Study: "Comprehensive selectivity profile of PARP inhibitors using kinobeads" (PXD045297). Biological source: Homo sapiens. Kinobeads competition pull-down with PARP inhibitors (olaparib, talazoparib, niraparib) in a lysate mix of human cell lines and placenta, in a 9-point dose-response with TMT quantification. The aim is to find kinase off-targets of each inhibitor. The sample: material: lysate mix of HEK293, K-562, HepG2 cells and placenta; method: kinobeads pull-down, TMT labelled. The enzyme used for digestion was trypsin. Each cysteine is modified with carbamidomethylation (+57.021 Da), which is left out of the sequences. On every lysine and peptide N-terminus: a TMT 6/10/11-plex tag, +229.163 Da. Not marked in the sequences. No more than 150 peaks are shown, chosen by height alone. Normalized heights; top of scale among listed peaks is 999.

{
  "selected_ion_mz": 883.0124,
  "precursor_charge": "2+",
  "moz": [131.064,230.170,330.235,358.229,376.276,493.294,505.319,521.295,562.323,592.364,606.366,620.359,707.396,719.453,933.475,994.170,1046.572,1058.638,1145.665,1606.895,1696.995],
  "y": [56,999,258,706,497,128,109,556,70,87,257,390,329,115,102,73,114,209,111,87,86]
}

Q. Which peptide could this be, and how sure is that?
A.
1. QYVSPELLTEK, 0.99

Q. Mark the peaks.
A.
intact tag	230.170
b(1)	358.229
b(2)	521.295
y(1)	376.276
b(3)	620.359
b(4)	707.396
a(1)	330.235
y(3)	606.366
y(7)	1058.638
a(2)	493.294
y(4)	719.453
b(7)	1046.572
y(8)	1145.665
y(2)	505.319
a(3)	592.364

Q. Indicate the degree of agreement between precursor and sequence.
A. Error +1.6 ppm vs. calculated m/z 883.0110.

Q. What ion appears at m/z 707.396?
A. The annotation at m/z 707.396 is b(4), which stands for the first 4 residues (QYVS), charge 1+.

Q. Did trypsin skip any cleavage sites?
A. Missed cleavages: none.